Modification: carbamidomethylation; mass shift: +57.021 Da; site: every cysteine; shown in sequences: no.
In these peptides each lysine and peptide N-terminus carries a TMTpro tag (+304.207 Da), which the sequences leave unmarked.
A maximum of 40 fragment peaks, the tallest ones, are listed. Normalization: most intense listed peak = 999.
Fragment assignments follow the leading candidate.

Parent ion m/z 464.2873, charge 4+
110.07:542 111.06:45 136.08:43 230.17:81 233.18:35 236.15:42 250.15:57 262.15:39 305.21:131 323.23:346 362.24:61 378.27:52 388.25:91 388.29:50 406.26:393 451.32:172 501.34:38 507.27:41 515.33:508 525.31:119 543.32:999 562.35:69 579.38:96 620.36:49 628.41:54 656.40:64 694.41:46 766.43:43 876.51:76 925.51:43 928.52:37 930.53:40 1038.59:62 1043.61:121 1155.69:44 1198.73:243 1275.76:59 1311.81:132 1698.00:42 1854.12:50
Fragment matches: 451.32 (y1 +K), 1198.73 (y8), 1311.81 (y9 +L), 406.26 (b1 +T), 543.32 (b2 +H), 656.40 (b3 +L), 525.31 (b2-H2O), 378.27 (a1), 515.33 (a2), 628.41 (a3), 110.07 (immonium H), 136.08 (immonium Y), 305.21 (intact tag)
Suggested sequence: THLLTTLYVGK
Assignment confidence: 55%
Competing matches: GLRSLTETLQK, probability 5%
Different peptides fit this precursor.

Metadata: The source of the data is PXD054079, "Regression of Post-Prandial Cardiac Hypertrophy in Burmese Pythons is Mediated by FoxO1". The sample is from Python bivittatus. The digestion used trypsin. The peptides were measured on Q Exactive HF-X. Multiply charged fragments may be listed at their singly charged m/z, since the data were charge-deconvoluted.